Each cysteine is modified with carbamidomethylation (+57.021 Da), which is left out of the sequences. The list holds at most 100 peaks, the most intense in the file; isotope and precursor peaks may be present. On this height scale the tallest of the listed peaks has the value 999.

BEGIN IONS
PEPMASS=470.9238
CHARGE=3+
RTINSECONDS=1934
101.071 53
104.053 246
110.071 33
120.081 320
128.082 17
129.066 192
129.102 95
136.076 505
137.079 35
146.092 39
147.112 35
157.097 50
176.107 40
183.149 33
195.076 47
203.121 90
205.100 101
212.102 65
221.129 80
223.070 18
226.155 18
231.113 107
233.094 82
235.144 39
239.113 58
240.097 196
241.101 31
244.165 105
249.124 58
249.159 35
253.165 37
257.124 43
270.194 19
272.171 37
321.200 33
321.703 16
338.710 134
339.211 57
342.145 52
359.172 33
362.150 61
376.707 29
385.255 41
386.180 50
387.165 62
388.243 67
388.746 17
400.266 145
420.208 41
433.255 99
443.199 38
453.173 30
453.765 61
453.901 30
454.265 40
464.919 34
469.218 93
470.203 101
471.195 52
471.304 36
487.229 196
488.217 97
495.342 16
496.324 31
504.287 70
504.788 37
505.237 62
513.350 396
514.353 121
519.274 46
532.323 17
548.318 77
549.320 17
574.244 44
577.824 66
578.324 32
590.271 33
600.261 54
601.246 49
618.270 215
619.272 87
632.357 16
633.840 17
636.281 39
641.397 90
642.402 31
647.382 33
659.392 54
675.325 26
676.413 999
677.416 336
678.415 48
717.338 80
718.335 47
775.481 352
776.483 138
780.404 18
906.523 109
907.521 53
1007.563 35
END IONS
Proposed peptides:
* QQFTMVYLRPK, very strong
Molecular formula: C65H103N17O16S; Monoisotopic mass: 1409.7489 Da; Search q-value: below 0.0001; Organism: Nezara viridula; Observed mass: 1409.750 Da; Order taken from the database: none
Interpreted peaks: y5 676.413, imm(Y) 136.076, y4 513.350, y6 775.481, y5 isotope 677.416, imm(F) 120.081, imm(M) 104.053, b5-H2O 618.270, b4-H2O 487.229, b2-NH3 240.097, y3 400.266, y6 isotope 776.483, y5 2+ 338.710, y4 isotope 514.353, y7 906.523, internal FT-H2O 231.113, y2 244.165, internal TM-CO 205.100, internal YLR 433.255, b4-NH3 488.217, y1-H2O 129.102, b5-H2O isotope 619.272, internal TM 233.094, b6-H2O 717.338, internal FT-CO 221.129, y8 2+ 504.287, y6 2+ 388.243, y9 2+ 577.824, b3-NH3 387.165, b4 505.237, y7 2+ 453.765, b2-H2O 239.113, internal FT 249.124, y5 2+ isotope 339.211, y5-NH3 659.392, a1 101.071, y7 isotope 907.521, b3-H2O 386.180, y5 2nd isotope 678.415, b2 257.124, y7 2+ isotope 454.265, b5 636.281, y8 2+ isotope 504.788, y8 1007.563, imm(Y) isotope 137.079, y1 147.112, precursor-H2O 3+ 464.919, y9 2+ isotope 578.324, y4-NH3 496.324, b2-NH3 isotope 241.101, internal LR 270.194, y2-H2O 226.155, y6 2+ isotope 388.746, internal VYLR 532.323, y4-H2O 495.342

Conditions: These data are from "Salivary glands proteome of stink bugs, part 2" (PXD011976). Organism(s): Nezara viridula. Experimental condition: material: salivary glands; sex and stage: mature female; extract: soluble protein extract, trypsin digest. The proteins had been digested by trypsin. The peptides were measured on Q Exactive Plus.